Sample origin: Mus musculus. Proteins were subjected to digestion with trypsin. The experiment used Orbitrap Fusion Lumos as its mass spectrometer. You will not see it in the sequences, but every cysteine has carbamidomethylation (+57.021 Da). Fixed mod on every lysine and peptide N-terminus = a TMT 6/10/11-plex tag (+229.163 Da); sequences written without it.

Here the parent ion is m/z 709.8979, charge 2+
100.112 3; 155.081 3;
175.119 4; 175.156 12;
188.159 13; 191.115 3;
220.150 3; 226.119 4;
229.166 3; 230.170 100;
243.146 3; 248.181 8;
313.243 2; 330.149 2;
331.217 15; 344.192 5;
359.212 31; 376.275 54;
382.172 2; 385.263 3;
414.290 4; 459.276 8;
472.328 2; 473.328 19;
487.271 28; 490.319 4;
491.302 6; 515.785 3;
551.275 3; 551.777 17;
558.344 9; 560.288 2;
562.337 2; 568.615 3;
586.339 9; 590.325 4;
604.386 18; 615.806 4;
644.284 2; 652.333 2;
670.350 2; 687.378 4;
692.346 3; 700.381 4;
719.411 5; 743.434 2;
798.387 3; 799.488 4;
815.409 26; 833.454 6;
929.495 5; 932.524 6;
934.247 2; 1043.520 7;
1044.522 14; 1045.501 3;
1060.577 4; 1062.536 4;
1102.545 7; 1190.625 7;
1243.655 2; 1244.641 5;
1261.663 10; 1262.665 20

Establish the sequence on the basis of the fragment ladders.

The precursor is at m/z 709.8979, its charge is 2+, and its neutral mass is 1417.781 Da.

y ions: C-terminus first, starting mass water plus a proton (19.018):
y1 376.275: +357.257 = K(+229.16)
y2 491.302: +115.027 = D
y3 604.386: +113.084 = L/I
y4 719.411: +115.025 = D
y5 833.454: +114.043 = N
y6 932.524: +99.070 = V
y7 1060.577: +128.053 = Q
Remaining mass between the last y ion and MH+: 358.21 = E with the terminal +229.16

b ladder, read from the N-terminal end, beginning with a proton (1.007):
b1 359.212: +358.205 = E with the terminal +229.16
b2 487.271: +128.059 = Q
b3 586.339: +99.068 = V
b4 700.381: +114.042 = N
b5 815.409: +115.028 = D
b7 1043.520: +228.111 = a gap that could be D + L/I, or E + V, or M + P
Beyond the last b ion, up to the whole peptide (MH+, less water): 357.26 = K(+229.16)

Assigned peptide EQVNDLDK, theoretical mass 1417.782 Da. These steps cannot tell L from I.

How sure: 99%
Identified fragments:
ion	m/z
cleaved tag	230.170
a1	331.217
b1	359.212
y1	376.275
a2	459.276
b2	487.271
y2	491.302
a3	558.344
b3	586.339
y3	604.386
b4	700.381
y4	719.411
b5-17	798.387
b5	815.409
y5	833.454
y6	932.524
b7	1043.520
y7	1060.577